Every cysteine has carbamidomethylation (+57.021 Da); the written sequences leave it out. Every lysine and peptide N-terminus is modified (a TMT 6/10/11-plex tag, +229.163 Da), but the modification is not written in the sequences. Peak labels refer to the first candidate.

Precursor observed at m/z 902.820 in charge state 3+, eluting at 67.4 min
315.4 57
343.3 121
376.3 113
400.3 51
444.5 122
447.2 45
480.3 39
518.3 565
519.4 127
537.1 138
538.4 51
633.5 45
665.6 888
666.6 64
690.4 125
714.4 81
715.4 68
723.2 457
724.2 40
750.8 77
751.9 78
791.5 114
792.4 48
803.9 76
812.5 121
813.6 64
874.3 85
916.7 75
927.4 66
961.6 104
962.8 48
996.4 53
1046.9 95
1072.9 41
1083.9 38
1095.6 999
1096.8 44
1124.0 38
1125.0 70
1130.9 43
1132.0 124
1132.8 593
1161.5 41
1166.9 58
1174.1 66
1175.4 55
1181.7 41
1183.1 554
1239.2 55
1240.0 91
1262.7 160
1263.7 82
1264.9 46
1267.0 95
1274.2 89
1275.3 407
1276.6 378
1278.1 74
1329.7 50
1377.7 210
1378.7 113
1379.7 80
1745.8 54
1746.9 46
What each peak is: 376.3: y1 +K | 447.2: y2 +A | 518.3: y3 +A | 633.5: y4 +D | 690.4: y5 +G | 916.7: y7 +LI | 537.1: y8 2+ +R | 1329.7: y11 +AGE | 665.6: y11 2+ | 723.2: y12 2+ +D | 1745.8: y14 +WD | 1083.9: y18 2+ | 1132.0: y19 2+ +P | 1183.1: y20 2+ +T | 343.3: b1 +I | 444.5: b2 +T | 791.5: b5 +PSY | 961.6: b7 +VA | 1262.7: b9 +WD | 1377.7: b10 +D | 519.4: y3 M+1 | 792.4: b5 M+1 | 962.8: b7 M+1 | 1263.7: b9 M+1 | 1378.7: b10 M+1 | 1746.9: y14 M+1
Proposed peptide: ITPSYVAWDDAGERLIGDAAK (firm, 99%)
Modified residues: only the fixed ones; Formula: C116[13C]8H194N28[15N]2O37; Calculated mass: 2705.4430 Da; Share of listed intensity explained: 50%; Bonds covered: 14 of 20; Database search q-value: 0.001; Order taken from the database: S4-Y5, V6-A7, W8-D9, A11-E13

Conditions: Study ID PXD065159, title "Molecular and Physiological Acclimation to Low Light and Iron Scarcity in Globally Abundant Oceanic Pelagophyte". The sample was prepared from Pelagomonas calceolata. Sample details: strain: CCMP1756; material: cells; medium: Aquil synthetic seawater; mixed conditions: iron replete, deplete and resupply at high and low light, day and night, plus pooled reference; fraction: 10. For digestion, trypsin was used. Acquisition details: instrument LTQ Orbitrap Velos, fragmentation CID. Fragment masses are of low resolution, good to about 0.5 m/z.